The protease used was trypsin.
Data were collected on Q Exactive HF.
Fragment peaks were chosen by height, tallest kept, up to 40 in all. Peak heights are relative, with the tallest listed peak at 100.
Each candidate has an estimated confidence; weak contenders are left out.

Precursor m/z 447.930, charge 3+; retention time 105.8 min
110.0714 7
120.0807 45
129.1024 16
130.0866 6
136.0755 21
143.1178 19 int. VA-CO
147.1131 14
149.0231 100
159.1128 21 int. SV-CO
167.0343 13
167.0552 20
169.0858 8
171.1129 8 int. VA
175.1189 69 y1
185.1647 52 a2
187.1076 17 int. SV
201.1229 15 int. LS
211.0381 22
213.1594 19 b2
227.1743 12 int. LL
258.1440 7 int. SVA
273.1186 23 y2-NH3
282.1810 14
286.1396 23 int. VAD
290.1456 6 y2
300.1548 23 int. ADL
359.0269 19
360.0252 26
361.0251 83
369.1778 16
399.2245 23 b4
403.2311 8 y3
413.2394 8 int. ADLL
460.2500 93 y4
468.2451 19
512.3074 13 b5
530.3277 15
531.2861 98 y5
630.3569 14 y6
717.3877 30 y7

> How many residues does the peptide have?
13 residues in total.

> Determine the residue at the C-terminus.
Arginine (R)

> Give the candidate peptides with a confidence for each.
LVADLLSVAGIDR
Confidence in the match: firm, 99%

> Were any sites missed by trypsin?
It has none.